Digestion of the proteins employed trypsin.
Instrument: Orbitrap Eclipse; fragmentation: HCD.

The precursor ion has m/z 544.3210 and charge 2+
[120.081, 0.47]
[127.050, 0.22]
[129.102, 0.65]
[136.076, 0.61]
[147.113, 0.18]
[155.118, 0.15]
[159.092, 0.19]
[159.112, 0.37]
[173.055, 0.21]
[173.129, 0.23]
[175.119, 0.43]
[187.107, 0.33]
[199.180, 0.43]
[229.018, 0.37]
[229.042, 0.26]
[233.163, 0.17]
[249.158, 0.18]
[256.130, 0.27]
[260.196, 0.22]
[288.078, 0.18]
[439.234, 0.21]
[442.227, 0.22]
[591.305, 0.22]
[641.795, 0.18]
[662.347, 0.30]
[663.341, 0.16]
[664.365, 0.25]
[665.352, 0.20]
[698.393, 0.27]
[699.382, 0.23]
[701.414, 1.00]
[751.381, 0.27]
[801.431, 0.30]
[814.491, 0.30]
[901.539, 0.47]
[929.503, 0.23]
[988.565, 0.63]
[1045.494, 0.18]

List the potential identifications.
{"VSSIAQEILK": "very strong, 99%"}

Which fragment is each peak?
  147.113 y1
  260.196 y2
  701.414 y6
  901.539 y8
  988.565 y9
  187.107 b2
  129.102 y1-H2O
  256.130 b3-H2O
  159.112 a2
  442.227 internal IAQE

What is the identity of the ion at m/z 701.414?
It is y6 at m/z 701.414: the last 6 residues (AQEILK), charge 1+.

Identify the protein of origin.
Rap guanine nucleotide exchange factor 5 (RAPGEF5, Q92565), residues 261 to 270.

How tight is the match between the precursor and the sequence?
A theoretical m/z of 544.3215 puts the error at -0.9 ppm.

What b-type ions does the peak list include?
b2.